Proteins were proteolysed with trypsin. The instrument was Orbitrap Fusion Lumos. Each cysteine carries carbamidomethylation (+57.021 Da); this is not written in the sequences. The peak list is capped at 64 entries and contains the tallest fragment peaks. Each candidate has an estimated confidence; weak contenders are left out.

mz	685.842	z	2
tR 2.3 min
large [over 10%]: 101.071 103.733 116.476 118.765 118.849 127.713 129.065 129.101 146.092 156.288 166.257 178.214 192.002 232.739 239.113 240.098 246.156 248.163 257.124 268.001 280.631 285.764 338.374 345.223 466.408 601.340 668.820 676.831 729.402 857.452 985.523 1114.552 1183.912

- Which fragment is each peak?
  246.16 y2 +AR, 345.22 y3 +V, 601.34 y5 +QQ, 729.40 y6 +Q, 857.45 y7 +Q, 985.52 y8 +Q, 1114.55 y9 +E, 257.12 b2 +QQ, 239.11 b2-H2O, 240.10 b2-NH3, 101.07 a1, 676.83 precursor-H2O++

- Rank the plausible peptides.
  QQEQQQQQVAR
Assignment confidence: almost certain, 99%
Next best: n/a

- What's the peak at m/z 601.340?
  m/z 601.340: y5, the last 5 residues (QQVAR), charge 1+.

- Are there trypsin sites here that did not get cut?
  There are none.